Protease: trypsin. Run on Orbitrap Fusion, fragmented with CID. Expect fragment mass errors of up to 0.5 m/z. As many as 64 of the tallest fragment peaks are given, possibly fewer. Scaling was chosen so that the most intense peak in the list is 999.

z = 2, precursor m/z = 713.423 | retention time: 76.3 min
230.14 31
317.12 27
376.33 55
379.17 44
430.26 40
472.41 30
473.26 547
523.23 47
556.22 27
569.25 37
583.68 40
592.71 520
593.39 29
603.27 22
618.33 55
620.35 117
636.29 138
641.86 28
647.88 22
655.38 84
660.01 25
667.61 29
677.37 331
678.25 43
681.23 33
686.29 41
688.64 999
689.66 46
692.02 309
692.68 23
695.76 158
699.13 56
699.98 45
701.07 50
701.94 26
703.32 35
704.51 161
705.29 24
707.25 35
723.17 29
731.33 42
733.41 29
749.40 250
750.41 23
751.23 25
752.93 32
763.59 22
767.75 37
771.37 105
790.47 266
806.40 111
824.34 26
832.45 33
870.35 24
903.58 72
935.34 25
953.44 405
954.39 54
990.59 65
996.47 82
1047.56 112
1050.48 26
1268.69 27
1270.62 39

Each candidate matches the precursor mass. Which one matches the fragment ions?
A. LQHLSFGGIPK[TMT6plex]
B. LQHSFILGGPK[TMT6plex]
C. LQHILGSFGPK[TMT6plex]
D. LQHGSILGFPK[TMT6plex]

Choice D, LQHGSILGFPK[TMT6plex]. How many b and y ions does each candidate match? 8 for A, 8 for B, 9 for C and 16 for D.

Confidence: 99%
Labelled peaks: 376.33 is y1+ | 379.17 is b3+ | 473.26 is y2+ | 523.23 is b5+ | 592.71 is y9++ | 603.27 is y3-NH3+ | 618.33 is b6-H2O+ | 620.35 is y3+ | 636.29 is b6+ | 677.37 is y4+ | 678.25 is y4+ 13C | 704.51 is parent-H2O++ | 731.33 is b7-H2O+ | 749.40 is b7+ | 750.41 is b7+ 13C | 790.47 is y5+ | 806.40 is b8+ | 903.58 is y6+ | 953.44 is b9+ | 954.39 is b9+ 13C | 990.59 is y7+ | 1047.56 is y8+ | 1050.48 is b10+